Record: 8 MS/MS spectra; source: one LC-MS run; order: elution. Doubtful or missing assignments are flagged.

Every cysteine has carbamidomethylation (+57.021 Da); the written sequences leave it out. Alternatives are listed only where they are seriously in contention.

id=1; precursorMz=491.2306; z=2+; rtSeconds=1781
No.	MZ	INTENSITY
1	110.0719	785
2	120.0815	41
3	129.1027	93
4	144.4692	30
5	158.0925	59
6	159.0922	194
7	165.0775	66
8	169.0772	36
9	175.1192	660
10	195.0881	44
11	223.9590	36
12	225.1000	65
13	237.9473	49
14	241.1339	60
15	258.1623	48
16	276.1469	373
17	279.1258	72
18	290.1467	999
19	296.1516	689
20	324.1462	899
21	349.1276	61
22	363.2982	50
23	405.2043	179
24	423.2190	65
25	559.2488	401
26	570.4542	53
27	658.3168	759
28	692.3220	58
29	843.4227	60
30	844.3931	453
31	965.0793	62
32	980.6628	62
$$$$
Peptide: HWVGPDDR, probability 0.99
Monoisotopic mass: 980.4464 Da | Precursor mass error: +0.2 ppm | Protein match: Leucine-rich repeat and fibronectin type-III domain-containing protein 4 (LRFN4, Q6PJG9) | Observed mass: 980.447 Da | Order not fixed by the main ion series: G4-D6
Assigned peaks:
ion	m/z
y(1) +R	175.1192
y(2) +D	290.1467
y(5) +GPD	559.2488
y(6) +V	658.3168
y(7) +W	844.3931
b(2) +HW	324.1462
b(3) +V	423.2190
b(6) +GPD	692.3220
y(1)-NH3	158.0925
b(3)-H2O	405.2043
a(2)	296.1516
imm(H)	110.0719
imm(W)	159.0922

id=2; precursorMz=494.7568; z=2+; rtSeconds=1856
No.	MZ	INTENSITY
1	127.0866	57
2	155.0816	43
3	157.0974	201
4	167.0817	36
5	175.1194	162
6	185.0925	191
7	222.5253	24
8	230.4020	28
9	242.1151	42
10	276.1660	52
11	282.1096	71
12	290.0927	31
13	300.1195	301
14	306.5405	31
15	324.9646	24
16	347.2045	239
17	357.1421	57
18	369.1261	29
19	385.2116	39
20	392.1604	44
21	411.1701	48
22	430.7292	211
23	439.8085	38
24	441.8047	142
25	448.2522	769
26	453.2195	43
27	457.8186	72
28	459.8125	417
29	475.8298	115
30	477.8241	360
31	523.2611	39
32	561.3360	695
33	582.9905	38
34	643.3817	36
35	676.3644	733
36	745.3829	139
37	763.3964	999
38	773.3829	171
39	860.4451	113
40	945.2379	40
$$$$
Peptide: AGPSDLTATR, probability 0.99
Monoisotopic mass: 987.4985 Da | Precursor mass error: +0.5 ppm | Protein match: Leucine-rich repeat and fibronectin type-III domain-containing protein 4 (LRFN4, Q6PJG9) | Observed mass: 987.499 Da | Order not fixed by the main ion series: A1-G2
Assigned peaks:
ion	m/z
y(1) +R	175.1194
y(2) +T	276.1660
y(3) +A	347.2045
y(4) +T	448.2522
y(5) +L	561.3360
y(6) +D	676.3644
y(7) +S	763.3964
y(8) +P	860.4451
y(8)++	430.7292
y(7)-H2O	745.3829
GP-CO internal	127.0866
GP internal	155.0816
PS-CO internal	157.0974
PS-H2O internal	167.0817
PS internal	185.0925
GPS internal	242.1151
PSD-H2O internal	282.1096
PSD internal	300.1195
GPSD internal	357.1421

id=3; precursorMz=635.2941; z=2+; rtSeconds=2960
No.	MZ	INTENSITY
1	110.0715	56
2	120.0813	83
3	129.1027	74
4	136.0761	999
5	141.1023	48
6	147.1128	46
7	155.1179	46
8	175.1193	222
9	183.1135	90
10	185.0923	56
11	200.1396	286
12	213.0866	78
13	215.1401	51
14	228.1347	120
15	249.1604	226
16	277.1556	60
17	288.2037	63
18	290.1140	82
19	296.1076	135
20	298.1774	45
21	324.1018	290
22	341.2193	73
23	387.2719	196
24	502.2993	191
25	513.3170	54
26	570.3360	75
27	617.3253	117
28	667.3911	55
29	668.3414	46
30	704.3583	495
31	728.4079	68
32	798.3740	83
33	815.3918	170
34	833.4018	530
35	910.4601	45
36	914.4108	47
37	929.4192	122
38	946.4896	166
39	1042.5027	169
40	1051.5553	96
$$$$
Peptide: CYLESDDVLR, probability 0.99
Monoisotopic mass: 1268.5707 Da | Precursor mass error: +2.3 ppm | Protein match: Transmembrane protein 131-like (TMEM131L, A2VDJ0) | Observed mass: 1268.574 Da | Order not fixed by the main ion series: C1-Y2
Assigned peaks:
ion	m/z
y(1) +R	175.1193
y(2) +L	288.2037
y(3) +V	387.2719
y(4) +D	502.2993
y(5) +D	617.3253
y(6) +S	704.3583
y(7) +E	833.4018
y(8) +L	946.4896
b(2) +CY	324.1018
y(7)-H2O	815.3918
a(2)	296.1076
YL-CO internal	249.1604
YL internal	277.1556
imm(Y)	136.0761

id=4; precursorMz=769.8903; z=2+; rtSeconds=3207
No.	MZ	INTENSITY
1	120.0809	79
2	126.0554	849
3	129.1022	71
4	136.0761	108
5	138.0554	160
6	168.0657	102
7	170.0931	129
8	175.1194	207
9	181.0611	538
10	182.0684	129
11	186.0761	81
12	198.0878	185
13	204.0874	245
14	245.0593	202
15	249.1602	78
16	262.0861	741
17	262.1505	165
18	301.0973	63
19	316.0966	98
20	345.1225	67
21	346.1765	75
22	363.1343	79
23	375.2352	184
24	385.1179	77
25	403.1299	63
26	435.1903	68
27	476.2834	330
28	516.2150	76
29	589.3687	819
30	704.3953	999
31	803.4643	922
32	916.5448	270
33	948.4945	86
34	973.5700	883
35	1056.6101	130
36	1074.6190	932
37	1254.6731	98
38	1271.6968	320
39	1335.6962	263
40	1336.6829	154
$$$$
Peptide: FAN(deam)MTGLVDLTLSR, probability 0.80; FANMTGLVDLTLSR via the M+1 peak, probability 0.05
Protein match: Leucine-rich repeat and fibronectin type-III domain-containing protein 2 (LRFN2, Q9ULH4) | Observed mass: 1537.766 Da
Assigned peaks, taking the likeliest candidate:
ion	m/z
y(1) +R	175.1194
y(2) +S	262.1505
y(3) +L	375.2352
y(4) +T	476.2834
y(5) +L	589.3687
y(6) +D	704.3953
y(7) +V	803.4643
y(8) +L	916.5448
y(9) +G	973.5700
y(10) +T	1074.6190
y(10)-H2O	1056.6101
imm(F)	120.0809

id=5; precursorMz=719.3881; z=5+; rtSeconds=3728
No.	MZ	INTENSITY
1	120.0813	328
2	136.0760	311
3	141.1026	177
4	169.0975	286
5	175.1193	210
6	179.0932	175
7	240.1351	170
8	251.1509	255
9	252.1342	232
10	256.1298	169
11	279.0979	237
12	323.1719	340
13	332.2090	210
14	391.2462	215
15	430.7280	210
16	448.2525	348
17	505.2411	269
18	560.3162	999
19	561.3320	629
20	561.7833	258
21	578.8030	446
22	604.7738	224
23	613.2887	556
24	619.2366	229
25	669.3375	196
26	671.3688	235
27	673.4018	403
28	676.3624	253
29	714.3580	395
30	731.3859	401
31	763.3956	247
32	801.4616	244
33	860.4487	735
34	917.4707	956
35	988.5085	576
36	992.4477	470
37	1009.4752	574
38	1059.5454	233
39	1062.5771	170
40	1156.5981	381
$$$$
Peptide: AGIGAMPALHTLNLDHNLIDALPPGAFAQLGQLSR, probability 0.60
Observed mass: 3591.904 Da
Assigned peaks:
ion	m/z
y(1) +R	175.1193
y(5)	560.3162
y(6) +L	673.4018
y(7) +Q	801.4616
y(13)++	671.3688
b(8)	669.3375
imm(F)	120.0813

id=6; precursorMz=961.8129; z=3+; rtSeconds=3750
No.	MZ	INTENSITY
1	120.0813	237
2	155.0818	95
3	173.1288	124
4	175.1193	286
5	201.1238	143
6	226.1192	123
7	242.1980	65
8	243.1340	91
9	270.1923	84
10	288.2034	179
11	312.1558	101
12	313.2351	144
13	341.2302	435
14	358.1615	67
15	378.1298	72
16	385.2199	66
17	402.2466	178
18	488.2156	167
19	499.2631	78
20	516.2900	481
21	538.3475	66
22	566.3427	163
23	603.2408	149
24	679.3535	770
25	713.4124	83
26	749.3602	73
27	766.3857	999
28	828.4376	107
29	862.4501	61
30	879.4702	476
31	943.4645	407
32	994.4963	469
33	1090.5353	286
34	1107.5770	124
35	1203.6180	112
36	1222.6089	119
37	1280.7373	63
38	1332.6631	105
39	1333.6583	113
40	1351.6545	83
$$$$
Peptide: RIAPGAFDDFLESLEDLDLSYNNLR, probability 0.99
Monoisotopic mass: 2882.4087 Da | Precursor mass error: +2.8 ppm | Protein match: Leucine-rich repeat and fibronectin type-III domain-containing protein 4 (LRFN4, Q6PJG9) | Observed mass: 2882.417 Da | Order not fixed by the main ion series: R1-I2, P4-A6, S13-L14
Assigned peaks:
ion	m/z
y(1) +R	175.1193
y(2) +L	288.2034
y(3) +N	402.2466
y(4) +N	516.2900
y(5) +Y	679.3535
y(6) +S	766.3857
y(7) +L	879.4702
y(8) +D	994.4963
y(9) +L	1107.5770
y(10) +D	1222.6089
y(11) +E	1351.6545
b(2) +RI	270.1923
b(3) +A	341.2302
b(6) +PGA	566.3427
b(7) +F	713.4124
b(8) +D	828.4376
b(9) +D	943.4645
b(10) +F	1090.5353
b(11) +L	1203.6180
b(12) +E	1332.6631
y(3)-NH3	385.2199
y(4)-NH3	499.2631
y(6)-NH3	749.3602
y(7)-NH3	862.4501
a(2)	242.1980
a(3)	313.2351
a(6)	538.3475
PG internal	155.0818
SL-CO internal	173.1288
SL internal	201.1238
APG internal	226.1192
LE internal	243.1340
LED internal	358.1615
FDD internal	378.1298
PGAFD internal	488.2156
PGAFDD internal	603.2408
imm(F)	120.0813
b(12) M+1	1333.6583

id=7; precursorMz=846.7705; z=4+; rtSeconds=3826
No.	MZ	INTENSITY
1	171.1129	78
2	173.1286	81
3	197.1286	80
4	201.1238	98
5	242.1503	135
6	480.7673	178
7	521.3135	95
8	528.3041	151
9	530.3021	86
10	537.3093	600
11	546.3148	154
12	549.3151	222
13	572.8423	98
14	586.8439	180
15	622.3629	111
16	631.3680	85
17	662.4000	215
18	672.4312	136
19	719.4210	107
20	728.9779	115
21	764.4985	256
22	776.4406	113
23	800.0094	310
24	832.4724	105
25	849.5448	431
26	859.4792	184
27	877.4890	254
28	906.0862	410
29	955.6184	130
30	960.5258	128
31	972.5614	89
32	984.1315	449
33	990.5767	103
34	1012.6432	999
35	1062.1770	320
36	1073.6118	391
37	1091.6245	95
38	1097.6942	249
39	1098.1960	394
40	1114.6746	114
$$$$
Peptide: LQAHVLGGTLTVAVGGVLVAALLVFTVALLVRGR, probability 0.99
Monoisotopic mass: 3383.0544 Da | Precursor mass error: -0.5 ppm | Protein match: Leucine-rich repeat and fibronectin type-III domain-containing protein 4 (LRFN4, Q6PJG9) | Observed mass: 3383.053 Da | Order not fixed by the main ion series: L1-Q2, A3-V5, L23-R34
Assigned peaks:
ion	m/z
y(12)++	672.4312
y(13)++ +L	728.9779
y(14)++ +A	764.4985
y(15)++ +A	800.0094
y(16)++ +V	849.5448
y(17)++ +L	906.0862
y(18)++ +V	955.6184
y(19)++ +G	984.1315
y(20)++ +G	1012.6432
y(21)++ +V	1062.1770
y(22)++ +A	1097.6942
b(2) +LQ	242.1503
b(5) +AHV	549.3151
b(6) +L	662.4000
b(7) +G	719.4210
b(8) +G	776.4406
b(9) +T	877.4890
b(10) +L	990.5767
b(11) +T	1091.6245
b(11)++	546.3148
b(13)++ +VA	631.3680
y(10)-NH3	1114.6746
b(9)-H2O	859.4792
b(10)-H2O	972.5614
b(11)-H2O	1073.6118
b(11)-H2O++	537.3093
b(12)-H2O++	586.8439
b(13)-H2O++	622.3629
LG internal	171.1129
TV-CO internal	173.1286
TV internal	201.1238
y(22)++ M+1	1098.1960

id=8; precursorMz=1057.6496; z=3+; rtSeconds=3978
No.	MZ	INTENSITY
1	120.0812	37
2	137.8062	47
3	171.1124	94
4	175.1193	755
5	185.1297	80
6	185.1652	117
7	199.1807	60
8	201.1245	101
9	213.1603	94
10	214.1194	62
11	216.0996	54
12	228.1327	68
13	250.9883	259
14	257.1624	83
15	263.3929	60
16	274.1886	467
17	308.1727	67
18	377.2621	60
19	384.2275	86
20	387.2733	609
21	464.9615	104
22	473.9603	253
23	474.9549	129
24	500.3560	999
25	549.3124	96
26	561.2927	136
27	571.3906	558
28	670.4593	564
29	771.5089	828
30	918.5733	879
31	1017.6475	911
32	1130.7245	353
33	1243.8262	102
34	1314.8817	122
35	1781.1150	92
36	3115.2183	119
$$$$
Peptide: LQAHVLGGTLTVAVGGVLVAALLVFTVALLVR, probability 0.90
Monoisotopic mass: 3169.9319 Da | Precursor mass error: -1.5 ppm | Protein match: Leucine-rich repeat and fibronectin type-III domain-containing protein 4 (LRFN4, Q6PJG9) | Observed mass: 3169.927 Da | Order not fixed by the main ion series: L1-V5, L6-A21
Assigned peaks:
ion	m/z
y(1) +R	175.1193
y(2) +V	274.1886
y(3) +L	387.2733
y(4) +L	500.3560
y(5) +A	571.3906
y(6) +V	670.4593
y(7) +T	771.5089
y(8) +F	918.5733
y(9) +V	1017.6475
y(10) +L	1130.7245
y(11) +L	1243.8262
b(5)	549.3124
y(2)-NH3	257.1624
LG internal	171.1124
AL internal	185.1297
VL-CO internal	185.1652
TV internal	201.1245
VL internal	213.1603
VGG internal	214.1194
GGT internal	216.0996
LGG internal	228.1327
AHV internal	308.1727
imm(F)	120.0812

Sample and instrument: Sample organism: Homo sapiens. Fragmentation used: HCD.